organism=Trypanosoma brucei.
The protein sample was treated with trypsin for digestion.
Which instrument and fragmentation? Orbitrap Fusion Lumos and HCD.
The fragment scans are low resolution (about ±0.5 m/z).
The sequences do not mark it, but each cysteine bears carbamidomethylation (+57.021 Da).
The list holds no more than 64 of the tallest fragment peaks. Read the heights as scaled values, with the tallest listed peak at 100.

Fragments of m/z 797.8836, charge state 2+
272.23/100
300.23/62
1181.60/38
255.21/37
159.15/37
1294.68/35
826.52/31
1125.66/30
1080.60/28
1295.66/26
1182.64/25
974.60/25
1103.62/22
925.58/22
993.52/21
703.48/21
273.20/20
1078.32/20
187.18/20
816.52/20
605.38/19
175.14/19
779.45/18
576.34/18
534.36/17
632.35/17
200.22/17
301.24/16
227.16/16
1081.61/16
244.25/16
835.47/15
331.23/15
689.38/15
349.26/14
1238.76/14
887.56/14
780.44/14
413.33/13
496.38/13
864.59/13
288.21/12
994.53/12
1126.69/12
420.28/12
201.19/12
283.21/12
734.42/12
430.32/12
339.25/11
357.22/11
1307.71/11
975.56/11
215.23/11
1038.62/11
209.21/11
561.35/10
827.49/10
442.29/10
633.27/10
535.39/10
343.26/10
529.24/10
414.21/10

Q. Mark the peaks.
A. y1 (175.14), y3 (343.26), y4 (430.32), y5 (561.35), y6 (632.35), y7 (703.48), y8 (816.52), y9 (887.56), y10 (974.60), y11 (1103.62), y13 (1307.71), b2 (159.15), b3 (288.21), b8 (779.45), y4-NH3 (413.33), y10 M+1 (975.56)

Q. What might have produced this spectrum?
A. SAEGFESALAAMSPAR
Assignment confidence: 0.98
Competing matches: none in contention